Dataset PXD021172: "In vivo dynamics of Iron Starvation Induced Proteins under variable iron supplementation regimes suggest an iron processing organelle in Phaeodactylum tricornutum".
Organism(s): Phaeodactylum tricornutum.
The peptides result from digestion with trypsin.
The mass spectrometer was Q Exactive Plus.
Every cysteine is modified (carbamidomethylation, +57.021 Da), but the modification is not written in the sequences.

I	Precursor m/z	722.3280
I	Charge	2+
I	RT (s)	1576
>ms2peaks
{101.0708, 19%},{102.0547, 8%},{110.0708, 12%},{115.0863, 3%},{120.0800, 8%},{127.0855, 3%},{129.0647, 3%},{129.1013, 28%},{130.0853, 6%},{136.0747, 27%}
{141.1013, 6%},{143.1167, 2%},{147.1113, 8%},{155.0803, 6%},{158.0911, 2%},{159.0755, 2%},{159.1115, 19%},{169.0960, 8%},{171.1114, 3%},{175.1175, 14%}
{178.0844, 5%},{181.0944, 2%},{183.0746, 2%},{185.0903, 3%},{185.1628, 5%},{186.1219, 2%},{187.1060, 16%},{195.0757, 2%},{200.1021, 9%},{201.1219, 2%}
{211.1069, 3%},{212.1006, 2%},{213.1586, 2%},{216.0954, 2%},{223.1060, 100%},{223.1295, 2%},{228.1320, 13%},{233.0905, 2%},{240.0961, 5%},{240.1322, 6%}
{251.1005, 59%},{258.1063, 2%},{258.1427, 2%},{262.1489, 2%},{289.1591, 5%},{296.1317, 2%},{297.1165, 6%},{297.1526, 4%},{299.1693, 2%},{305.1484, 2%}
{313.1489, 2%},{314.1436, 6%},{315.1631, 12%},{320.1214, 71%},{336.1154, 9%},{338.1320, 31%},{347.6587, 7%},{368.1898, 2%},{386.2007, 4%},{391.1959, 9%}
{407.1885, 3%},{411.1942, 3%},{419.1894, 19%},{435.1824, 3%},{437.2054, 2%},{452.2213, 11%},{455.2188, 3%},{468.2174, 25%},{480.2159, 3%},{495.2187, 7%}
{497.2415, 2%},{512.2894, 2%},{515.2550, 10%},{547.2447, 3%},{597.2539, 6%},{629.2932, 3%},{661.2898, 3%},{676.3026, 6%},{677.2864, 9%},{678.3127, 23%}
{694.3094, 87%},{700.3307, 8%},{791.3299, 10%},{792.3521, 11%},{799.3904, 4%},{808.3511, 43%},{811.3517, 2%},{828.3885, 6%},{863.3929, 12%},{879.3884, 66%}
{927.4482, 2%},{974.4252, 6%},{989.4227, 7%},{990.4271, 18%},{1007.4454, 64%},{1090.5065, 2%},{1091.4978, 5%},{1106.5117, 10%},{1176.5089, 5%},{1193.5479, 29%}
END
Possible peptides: unassigned